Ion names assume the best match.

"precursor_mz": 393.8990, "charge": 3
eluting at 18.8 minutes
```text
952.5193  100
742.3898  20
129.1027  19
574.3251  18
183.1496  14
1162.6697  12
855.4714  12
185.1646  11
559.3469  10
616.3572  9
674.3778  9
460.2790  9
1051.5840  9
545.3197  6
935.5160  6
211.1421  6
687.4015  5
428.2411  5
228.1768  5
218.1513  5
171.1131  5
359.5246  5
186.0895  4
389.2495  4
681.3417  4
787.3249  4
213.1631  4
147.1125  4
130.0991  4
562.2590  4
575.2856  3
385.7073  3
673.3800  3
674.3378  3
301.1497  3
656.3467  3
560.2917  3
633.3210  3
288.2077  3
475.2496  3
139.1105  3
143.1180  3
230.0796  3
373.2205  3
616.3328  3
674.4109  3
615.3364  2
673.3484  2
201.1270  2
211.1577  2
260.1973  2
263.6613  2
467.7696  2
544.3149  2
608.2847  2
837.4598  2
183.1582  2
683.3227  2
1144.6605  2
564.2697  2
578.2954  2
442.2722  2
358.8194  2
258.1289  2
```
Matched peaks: y2 +IR (288.2077); y3 +T (389.2495); y4^2+ +H (263.6613); y6 +SE (742.3898); y7 +L (855.4714); y7^2+ (428.2411); y8 +P (952.5193); y9 +V (1051.5840); y7-H2O (837.4598); y8-NH3 (935.5160); y8-H2O^2+ (467.7696); b2-NH3 (211.1421)
Match: KVPLSEHTIR, 99%
Mods: none
Chemical formula: C52H90N16O15
Precursor error: -1.7 ppm
Share of listed intensity explained: 41%
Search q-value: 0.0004
Neutral mass: 1178.675 Da
Order not fixed by the main ion series: S5-E6, I9-R10

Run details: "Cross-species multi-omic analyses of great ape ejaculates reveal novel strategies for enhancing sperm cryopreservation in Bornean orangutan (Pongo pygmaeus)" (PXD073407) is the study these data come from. Organisms in this study: Pan troglodytes and Pongo pygmaeus. Sample details: material: sperm cells. Proteins were digested with trypsin. Spectrometer: Orbitrap Fusion.